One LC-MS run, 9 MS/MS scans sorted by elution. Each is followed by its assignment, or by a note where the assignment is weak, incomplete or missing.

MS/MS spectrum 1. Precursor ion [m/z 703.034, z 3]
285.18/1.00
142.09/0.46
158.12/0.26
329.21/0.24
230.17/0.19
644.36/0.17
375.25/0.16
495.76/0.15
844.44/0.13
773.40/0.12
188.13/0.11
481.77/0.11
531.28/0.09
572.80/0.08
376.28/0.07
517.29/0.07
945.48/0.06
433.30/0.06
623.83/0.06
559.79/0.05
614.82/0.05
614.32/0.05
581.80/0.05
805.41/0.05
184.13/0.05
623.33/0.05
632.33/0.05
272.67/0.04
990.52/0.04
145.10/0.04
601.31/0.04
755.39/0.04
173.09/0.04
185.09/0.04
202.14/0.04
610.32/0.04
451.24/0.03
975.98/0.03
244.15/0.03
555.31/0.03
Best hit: [+229.1629]-IEEEM[+15.9949]LALQNERTER picked at isotope +1 (prob. 45%); else [+229.1629]-VGTC[+57.0215]HSMAASRSTRVTR picked at isotope +1 (prob. 5%)
Ions assigned, assuming the first:
285.18/1.00 [n/a]
142.09/0.46 [n/a]
158.12/0.26 [n/a]
329.21/0.24 [n/a]
230.17/0.19 [cleaved tag]
644.36/0.17 [n/a]
375.25/0.16 [n/a]
495.76/0.15 [n/a]
844.44/0.13 [n/a]
773.40/0.12 [n/a]
188.13/0.11 [n/a]
481.77/0.11 [n/a]
531.28/0.09 [n/a]
572.80/0.08 [n/a]
376.28/0.07 [n/a]
517.29/0.07 [n/a]
945.48/0.06 [n/a]
433.30/0.06 [n/a]
623.83/0.06 [n/a]
559.79/0.05 [n/a]
614.82/0.05 [n/a]
614.32/0.05 [n/a]
581.80/0.05 [n/a]
805.41/0.05 [n/a]
184.13/0.05 [n/a]
623.33/0.05 [n/a]
632.33/0.05 [n/a]
272.67/0.04 [n/a]
990.52/0.04 [b6]
145.10/0.04 [n/a]
601.31/0.04 [n/a]
755.39/0.04 [n/a]
173.09/0.04 [n/a]
185.09/0.04 [n/a]
202.14/0.04 [n/a]
610.32/0.04 [n/a]
451.24/0.03 [n/a]
975.98/0.03 [n/a]
244.15/0.03 [n/a]
555.31/0.03 [n/a]

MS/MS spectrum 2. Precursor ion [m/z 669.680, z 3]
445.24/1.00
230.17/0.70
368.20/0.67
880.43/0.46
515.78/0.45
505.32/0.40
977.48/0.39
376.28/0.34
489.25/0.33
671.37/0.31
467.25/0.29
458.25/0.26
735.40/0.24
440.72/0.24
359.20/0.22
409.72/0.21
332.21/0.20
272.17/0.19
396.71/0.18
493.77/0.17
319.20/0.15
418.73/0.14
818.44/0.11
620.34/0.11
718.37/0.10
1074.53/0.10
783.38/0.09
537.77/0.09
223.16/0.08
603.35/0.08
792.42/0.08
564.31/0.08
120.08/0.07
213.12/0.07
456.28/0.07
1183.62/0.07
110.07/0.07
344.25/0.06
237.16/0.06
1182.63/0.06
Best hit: [+229.1629]-RSFDTPPPPM[+31.9898]DEK[+229.1629] (prob. 90%)
Ions assigned:
445.24/1.00 [n/a]
230.17/0.70 [cleaved tag]
368.20/0.67 [b4(2+)]
880.43/0.46 [y5]
515.78/0.45 [b7(2+)]
505.32/0.40 [y2]
977.48/0.39 [y6]
376.28/0.34 [y1]
489.25/0.33 [y6(2+)]
671.37/0.31 [n/a]
467.25/0.29 [b6(2+)]
458.25/0.26 [b6-H2O(2+)]
735.40/0.24 [b4]
440.72/0.24 [y5(2+)]
359.20/0.22 [b4-H2O(2+)]
409.72/0.21 [b5-H2O(2+)]
332.21/0.20 [n/a]
272.17/0.19 [n/a]
396.71/0.18 [n/a]
493.77/0.17 [n/a]
319.20/0.15 [n/a]
418.73/0.14 [b5(2+)]
818.44/0.11 [b5-H2O]
620.34/0.11 [y3]
718.37/0.10 [b4-NH3]
1074.53/0.10 [y7]
783.38/0.09 [y4]
537.77/0.09 [y7(2+)]
223.16/0.08 [n/a]
603.35/0.08 [b3-NH3]
792.42/0.08 [n/a]
564.31/0.08 [b8(2+)]
120.08/0.07 [immonium F]
213.12/0.07 [n/a]
456.28/0.07 [b2-NH3]
1183.62/0.07 [n/a]
110.07/0.07 [n/a]
344.25/0.06 [n/a]
237.16/0.06 [b2(2+)]
1182.63/0.06 [n/a]

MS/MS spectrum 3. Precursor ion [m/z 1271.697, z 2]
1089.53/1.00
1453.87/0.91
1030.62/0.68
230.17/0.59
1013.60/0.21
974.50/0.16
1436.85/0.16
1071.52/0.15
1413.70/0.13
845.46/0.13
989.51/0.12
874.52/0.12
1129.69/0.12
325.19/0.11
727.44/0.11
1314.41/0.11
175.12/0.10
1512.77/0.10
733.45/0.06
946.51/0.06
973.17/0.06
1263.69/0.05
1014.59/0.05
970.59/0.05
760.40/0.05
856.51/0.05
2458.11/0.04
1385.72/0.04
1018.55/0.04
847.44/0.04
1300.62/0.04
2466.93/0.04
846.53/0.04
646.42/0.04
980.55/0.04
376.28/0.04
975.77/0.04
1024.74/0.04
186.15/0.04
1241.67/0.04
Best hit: [+229.1629]-AASGTK[+100.0160]EDPNLVPSISNK[+229.1629]R (prob. 90%)
Ions assigned:
1089.53/1.00 [b8]
1453.87/0.91 [y11]
1030.62/0.68 [y7]
230.17/0.59 [cleaved tag]
1013.60/0.21 [y7-NH3]
974.50/0.16 [b7]
1436.85/0.16 [y11-NH3]
1071.52/0.15 [b8-H2O]
1413.70/0.13 [b11]
845.46/0.13 [b6]
989.51/0.12 [n/a]
874.52/0.12 [n/a]
1129.69/0.12 [y8]
325.19/0.11 [internal PNL]
727.44/0.11 [y11(2+)]
1314.41/0.11 [n/a]
175.12/0.10 [y1]
1512.77/0.10 [b12]
733.45/0.06 [y4]
946.51/0.06 [a7]
973.17/0.06 [n/a]
1263.69/0.05 [n/a]
1014.59/0.05 [n/a]
970.59/0.05 [n/a]
760.40/0.05 [n/a]
856.51/0.05 [internal PSISNK[+229.1629]]
2458.11/0.04 [n/a]
1385.72/0.04 [a11]
1018.55/0.04 [n/a]
847.44/0.04 [n/a]
1300.62/0.04 [b10]
2466.93/0.04 [n/a]
846.53/0.04 [y5]
646.42/0.04 [y3]
980.55/0.04 [n/a]
376.28/0.04 [n/a]
975.77/0.04 [n/a]
1024.74/0.04 [n/a]
186.15/0.04 [n/a]
1241.67/0.04 [n/a]

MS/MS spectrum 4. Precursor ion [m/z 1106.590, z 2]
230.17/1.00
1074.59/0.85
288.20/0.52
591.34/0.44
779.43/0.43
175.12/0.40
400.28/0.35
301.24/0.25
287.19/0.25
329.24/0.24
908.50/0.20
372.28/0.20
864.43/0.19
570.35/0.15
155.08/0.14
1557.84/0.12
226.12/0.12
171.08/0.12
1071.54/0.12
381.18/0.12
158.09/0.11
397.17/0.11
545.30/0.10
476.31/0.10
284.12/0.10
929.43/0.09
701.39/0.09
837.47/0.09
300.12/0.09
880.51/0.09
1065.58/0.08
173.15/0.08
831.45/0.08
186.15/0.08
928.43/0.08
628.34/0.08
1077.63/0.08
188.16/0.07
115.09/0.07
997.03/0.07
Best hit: [+229.1629]-VFDK[+229.1629]ESN[+0.9840]GTVMGAELR (prob. 80%)
Ions assigned:
230.17/1.00 [cleaved tag]
1074.59/0.85 [n/a]
288.20/0.52 [y2]
591.34/0.44 [b3]
779.43/0.43 [n/a]
175.12/0.40 [y1]
400.28/0.35 [n/a]
301.24/0.25 [a1]
287.19/0.25 [n/a]
329.24/0.24 [b1]
908.50/0.20 [n/a]
372.28/0.20 [n/a]
864.43/0.19 [n/a]
570.35/0.15 [n/a]
155.08/0.14 [n/a]
1557.84/0.12 [n/a]
226.12/0.12 [n/a]
171.08/0.12 [n/a]
1071.54/0.12 [n/a]
381.18/0.12 [n/a]
158.09/0.11 [y1-NH3]
397.17/0.11 [n/a]
545.30/0.10 [y5]
476.31/0.10 [b2]
284.12/0.10 [n/a]
929.43/0.09 [n/a]
701.39/0.09 [n/a]
837.47/0.09 [n/a]
300.12/0.09 [n/a]
880.51/0.09 [n/a]
1065.58/0.08 [n/a]
173.15/0.08 [n/a]
831.45/0.08 [n/a]
186.15/0.08 [n/a]
928.43/0.08 [n/a]
628.34/0.08 [n/a]
1077.63/0.08 [b5]
188.16/0.07 [n/a]
115.09/0.07 [n/a]
997.03/0.07 [n/a]

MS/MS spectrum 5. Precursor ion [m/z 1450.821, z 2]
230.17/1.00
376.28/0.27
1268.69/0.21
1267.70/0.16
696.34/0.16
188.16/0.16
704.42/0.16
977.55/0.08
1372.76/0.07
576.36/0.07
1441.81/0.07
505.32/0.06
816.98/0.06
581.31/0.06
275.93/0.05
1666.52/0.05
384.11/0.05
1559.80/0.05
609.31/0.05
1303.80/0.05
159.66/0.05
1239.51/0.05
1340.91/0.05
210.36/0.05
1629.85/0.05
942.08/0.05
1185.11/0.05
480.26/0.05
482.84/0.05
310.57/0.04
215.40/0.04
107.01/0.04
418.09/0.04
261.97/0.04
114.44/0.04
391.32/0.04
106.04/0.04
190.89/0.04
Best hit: [+229.1629]-YSESVK[+229.1629]DAQEK[+229.1629]LEQAEK[+229.1629] picked at isotope +2 (prob. 98%)
Ions assigned:
230.17/1.00 [cleaved tag]
376.28/0.27 [y1]
1268.69/0.21 [b7 M+1]
1267.70/0.16 [b7]
696.34/0.16 [b4]
188.16/0.16 [n/a]
704.42/0.16 [y4]
977.55/0.08 [n/a]
1372.76/0.07 [n/a]
576.36/0.07 [y3]
1441.81/0.07 [n/a]
505.32/0.06 [y2]
816.98/0.06 [n/a]
581.31/0.06 [a3]
275.93/0.05 [n/a]
1666.52/0.05 [n/a]
384.11/0.05 [n/a]
1559.80/0.05 [n/a]
609.31/0.05 [b3]
1303.80/0.05 [y7]
159.66/0.05 [n/a]
1239.51/0.05 [n/a]
1340.91/0.05 [n/a]
210.36/0.05 [n/a]
1629.85/0.05 [n/a]
942.08/0.05 [n/a]
1185.11/0.05 [n/a]
480.26/0.05 [b2]
482.84/0.05 [n/a]
310.57/0.04 [n/a]
215.40/0.04 [n/a]
107.01/0.04 [n/a]
418.09/0.04 [n/a]
261.97/0.04 [n/a]
114.44/0.04 [n/a]
391.32/0.04 [n/a]
106.04/0.04 [n/a]
190.89/0.04 [n/a]

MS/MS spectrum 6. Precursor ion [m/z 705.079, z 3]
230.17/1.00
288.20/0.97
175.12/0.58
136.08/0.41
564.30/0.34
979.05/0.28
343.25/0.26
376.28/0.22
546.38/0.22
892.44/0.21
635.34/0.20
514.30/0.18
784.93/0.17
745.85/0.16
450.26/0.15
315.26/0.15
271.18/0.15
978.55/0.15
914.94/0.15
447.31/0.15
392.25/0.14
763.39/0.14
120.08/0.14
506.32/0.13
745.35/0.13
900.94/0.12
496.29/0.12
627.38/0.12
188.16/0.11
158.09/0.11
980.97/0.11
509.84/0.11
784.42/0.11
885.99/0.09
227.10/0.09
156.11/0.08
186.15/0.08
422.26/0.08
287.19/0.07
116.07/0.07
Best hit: [+229.1629]-LYID[-18.0106]SYEK[+229.1629]DVAK[+229.1629] (prob. 60%); else [+229.1629]-LYIDS[-18.0106]YEK[+229.1629]DVAK[+229.1629] (prob. 15%); else [+229.1629]-LYIDSYE[-18.0106]K[+229.1629]DVAK[+229.1629] (prob. 10%)
Ions assigned, assuming the first:
230.17/1.00 [cleaved tag]
288.20/0.97 [n/a]
175.12/0.58 [n/a]
136.08/0.41 [immonium Y]
564.30/0.34 [n/a]
979.05/0.28 [n/a]
343.25/0.26 [b1]
376.28/0.22 [y1]
546.38/0.22 [y3]
892.44/0.21 [n/a]
635.34/0.20 [n/a]
514.30/0.18 [n/a]
784.93/0.17 [b9(2+) M+1]
745.85/0.16 [n/a]
450.26/0.15 [n/a]
315.26/0.15 [a1]
271.18/0.15 [n/a]
978.55/0.15 [n/a]
914.94/0.15 [n/a]
447.31/0.15 [y2]
392.25/0.14 [n/a]
763.39/0.14 [n/a]
120.08/0.14 [n/a]
506.32/0.13 [b2]
745.35/0.13 [n/a]
900.94/0.12 [n/a]
496.29/0.12 [n/a]
627.38/0.12 [n/a]
188.16/0.11 [n/a]
158.09/0.11 [n/a]
980.97/0.11 [n/a]
509.84/0.11 [y5(2+)]
784.42/0.11 [b9(2+)]
885.99/0.09 [y11(2+)]
227.10/0.09 [n/a]
156.11/0.08 [n/a]
186.15/0.08 [n/a]
422.26/0.08 [n/a]
287.19/0.07 [n/a]
116.07/0.07 [n/a]

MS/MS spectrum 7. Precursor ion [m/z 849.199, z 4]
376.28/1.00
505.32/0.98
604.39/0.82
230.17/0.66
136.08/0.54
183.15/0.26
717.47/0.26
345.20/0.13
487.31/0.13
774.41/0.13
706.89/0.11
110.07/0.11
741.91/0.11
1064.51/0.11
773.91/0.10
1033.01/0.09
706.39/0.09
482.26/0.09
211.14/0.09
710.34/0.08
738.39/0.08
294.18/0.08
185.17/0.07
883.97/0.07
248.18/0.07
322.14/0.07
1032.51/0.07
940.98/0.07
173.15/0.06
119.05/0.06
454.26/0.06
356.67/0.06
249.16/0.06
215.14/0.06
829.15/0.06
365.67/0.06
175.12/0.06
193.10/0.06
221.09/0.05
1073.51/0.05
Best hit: [+229.1629]-DHM[+15.9949]TVSW[+15.9949]K[+229.1629]APADDGGSPITGYLVEK[+229.1629] (prob. 35%)
Ions assigned:
376.28/1.00 [y1]
505.32/0.98 [y2]
604.39/0.82 [y3]
230.17/0.66 [cleaved tag]
136.08/0.54 [immonium Y]
183.15/0.26 [internal PI-CO]
717.47/0.26 [y4]
345.20/0.13 [b1]
487.31/0.13 [y2-H2O]
774.41/0.13 [y13-NH3(2+)]
706.89/0.11 [n/a]
110.07/0.11 [immonium H]
741.91/0.11 [n/a]
1064.51/0.11 [b16-H2O(2+)]
773.91/0.10 [b9(2+)]
1033.01/0.09 [n/a]
706.39/0.09 [n/a]
482.26/0.09 [b2]
211.14/0.09 [internal PI]
710.34/0.08 [n/a]
738.39/0.08 [b8(2+)]
294.18/0.08 [y3-NH3(2+)]
185.17/0.07 [n/a]
883.97/0.07 [n/a]
248.18/0.07 [n/a]
322.14/0.07 [internal TGY]
1032.51/0.07 [n/a]
940.98/0.07 [n/a]
173.15/0.06 [n/a]
119.05/0.06 [n/a]
454.26/0.06 [a2]
356.67/0.06 [b4-H2O(2+)]
249.16/0.06 [n/a]
215.14/0.06 [internal IT]
829.15/0.06 [n/a]
365.67/0.06 [b4(2+)]
175.12/0.06 [n/a]
193.10/0.06 [internal GY-CO]
221.09/0.05 [internal GY]
1073.51/0.05 [b16(2+)]

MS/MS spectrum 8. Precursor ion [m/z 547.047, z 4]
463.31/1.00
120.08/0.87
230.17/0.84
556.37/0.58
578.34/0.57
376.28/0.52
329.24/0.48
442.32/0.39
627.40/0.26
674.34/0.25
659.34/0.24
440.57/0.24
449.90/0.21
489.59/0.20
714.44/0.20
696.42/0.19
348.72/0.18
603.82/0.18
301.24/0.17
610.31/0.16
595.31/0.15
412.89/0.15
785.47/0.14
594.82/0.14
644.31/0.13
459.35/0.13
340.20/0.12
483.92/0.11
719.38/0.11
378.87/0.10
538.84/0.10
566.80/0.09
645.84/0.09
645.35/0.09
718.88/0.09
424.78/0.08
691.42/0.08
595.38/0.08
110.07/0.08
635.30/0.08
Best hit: [+229.1629]-VLNASAIPEGQFIDSK[+229.1629] with a potassium ion in place of a proton (+37.956 Da) (unlocalised) (prob. 90%)
Ions assigned:
463.31/1.00 [y2]
120.08/0.87 [immonium F]
230.17/0.84 [cleaved tag]
556.37/0.58 [b3]
578.34/0.57 [y3]
376.28/0.52 [y1]
329.24/0.48 [b1]
442.32/0.39 [b2]
627.40/0.26 [b4]
674.34/0.25 [n/a]
659.34/0.24 [n/a]
440.57/0.24 [n/a]
449.90/0.21 [n/a]
489.59/0.20 [n/a]
714.44/0.20 [b5]
696.42/0.19 [b5-H2O]
348.72/0.18 [n/a]
603.82/0.18 [n/a]
301.24/0.17 [a1]
610.31/0.16 [n/a]
595.31/0.15 [n/a]
412.89/0.15 [n/a]
785.47/0.14 [b6]
594.82/0.14 [n/a]
644.31/0.13 [y9(2+)]
459.35/0.13 [n/a]
340.20/0.12 [n/a]
483.92/0.11 [n/a]
719.38/0.11 [n/a]
378.87/0.10 [n/a]
538.84/0.10 [n/a]
566.80/0.09 [n/a]
645.84/0.09 [n/a]
645.35/0.09 [n/a]
718.88/0.09 [n/a]
424.78/0.08 [n/a]
691.42/0.08 [y4]
595.38/0.08 [n/a]
110.07/0.08 [n/a]
635.30/0.08 [y9-H2O(2+)]

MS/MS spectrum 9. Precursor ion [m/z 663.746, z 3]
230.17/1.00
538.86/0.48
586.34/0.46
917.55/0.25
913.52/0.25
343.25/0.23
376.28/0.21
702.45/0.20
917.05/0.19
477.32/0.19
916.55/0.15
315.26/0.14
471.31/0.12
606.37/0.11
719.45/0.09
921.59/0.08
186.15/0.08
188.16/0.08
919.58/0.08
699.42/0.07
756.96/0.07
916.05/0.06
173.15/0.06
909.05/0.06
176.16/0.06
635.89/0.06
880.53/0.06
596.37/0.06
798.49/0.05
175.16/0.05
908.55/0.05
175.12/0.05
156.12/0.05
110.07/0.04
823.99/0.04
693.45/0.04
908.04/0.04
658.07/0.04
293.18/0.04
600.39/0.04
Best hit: [+229.1629]-LQDLVDK[+229.1629]LQ[+0.9840]TK[+229.1629] (prob. 99%)
Ions assigned:
230.17/1.00 [cleaved tag]
538.86/0.48 [y5(2+)]
586.34/0.46 [b3]
917.55/0.25 [n/a]
913.52/0.25 [b6]
343.25/0.23 [b1]
376.28/0.21 [y1]
702.45/0.20 [y8(2+)]
917.05/0.19 [n/a]
477.32/0.19 [y2]
916.55/0.15 [n/a]
315.26/0.14 [a1]
471.31/0.12 [b2]
606.37/0.11 [y3]
719.45/0.09 [y4]
921.59/0.08 [n/a]
186.15/0.08 [n/a]
188.16/0.08 [n/a]
919.58/0.08 [n/a]
699.42/0.07 [b4]
756.96/0.07 [b9(2+)]
916.05/0.06 [n/a]
173.15/0.06 [n/a]
909.05/0.06 [n/a]
176.16/0.06 [n/a]
635.89/0.06 [b7(2+)]
880.53/0.06 [n/a]
596.37/0.06 [y6(2+)]
798.49/0.05 [b5]
175.16/0.05 [n/a]
908.55/0.05 [n/a]
175.12/0.05 [n/a]
156.12/0.05 [n/a]
110.07/0.04 [n/a]
823.99/0.04 [y10(2+)]
693.45/0.04 [y8-H2O(2+)]
908.04/0.04 [n/a]
658.07/0.04 [p-NH3(3+)]
293.18/0.04 [n/a]
600.39/0.04 [internal K[+229.1629]LQ[+0.9840]]

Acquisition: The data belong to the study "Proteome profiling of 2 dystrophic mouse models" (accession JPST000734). Species of origin: Mus musculus. Recorded for this sample: strain: C57BL/6 background; material: tibialis anterior muscle; health: mixed: healthy and Duchenne muscular dystrophy models; time: 16 weeks of age; multiplexed genotypes: wild type, mdx, mdx52 (3 mice each); fraction: IEF fraction 59. The digesting enzyme was trypsin. Note that the data were acquired on Q Exactive with HCD fragmentation.